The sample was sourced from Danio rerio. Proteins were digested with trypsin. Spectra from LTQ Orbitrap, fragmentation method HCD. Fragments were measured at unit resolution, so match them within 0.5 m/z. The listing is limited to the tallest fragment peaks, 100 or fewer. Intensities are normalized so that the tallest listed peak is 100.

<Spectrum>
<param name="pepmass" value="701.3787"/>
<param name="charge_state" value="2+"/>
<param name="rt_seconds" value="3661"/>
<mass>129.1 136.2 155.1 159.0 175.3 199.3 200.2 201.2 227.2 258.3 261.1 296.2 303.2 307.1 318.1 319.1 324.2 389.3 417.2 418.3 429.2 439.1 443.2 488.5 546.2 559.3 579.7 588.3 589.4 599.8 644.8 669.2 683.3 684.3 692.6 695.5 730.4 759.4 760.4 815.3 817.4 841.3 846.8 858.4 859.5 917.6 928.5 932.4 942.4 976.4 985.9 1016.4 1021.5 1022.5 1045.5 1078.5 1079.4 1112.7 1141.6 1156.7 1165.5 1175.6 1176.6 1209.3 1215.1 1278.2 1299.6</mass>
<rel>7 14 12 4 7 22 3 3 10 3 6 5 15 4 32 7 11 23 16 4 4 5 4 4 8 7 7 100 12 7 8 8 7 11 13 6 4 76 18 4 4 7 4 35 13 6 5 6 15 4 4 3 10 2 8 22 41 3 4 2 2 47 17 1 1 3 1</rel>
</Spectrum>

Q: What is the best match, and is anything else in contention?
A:
* ILPGYVGGVQDGAR [99%]

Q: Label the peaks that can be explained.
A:
303.2: y3
546.2: y5
759.4: y8
858.4: y9
1021.5: y10
1078.5: y11
1175.6: y12
588.3: y12^2+
644.8: y13^2+
227.2: b2
324.2: b3
1156.7: b12
684.3: y7-H2O
841.3: y9-NH3
683.3: b7-NH3
199.3: a2
296.2: a3
692.6: precursor-H2O^2+
136.2: immonium Y
760.4: y8 13C
859.5: y9 13C
1022.5: y10 13C
1176.6: y12 13C

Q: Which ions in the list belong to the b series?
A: b2, b3 and b12.

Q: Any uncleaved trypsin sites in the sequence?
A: The peptide contains none.

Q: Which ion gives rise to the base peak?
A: The peak at m/z 588.3 is assigned to y12^2+, which represents the last 12 residues (PGYVGGVQDGAR), charge 2+.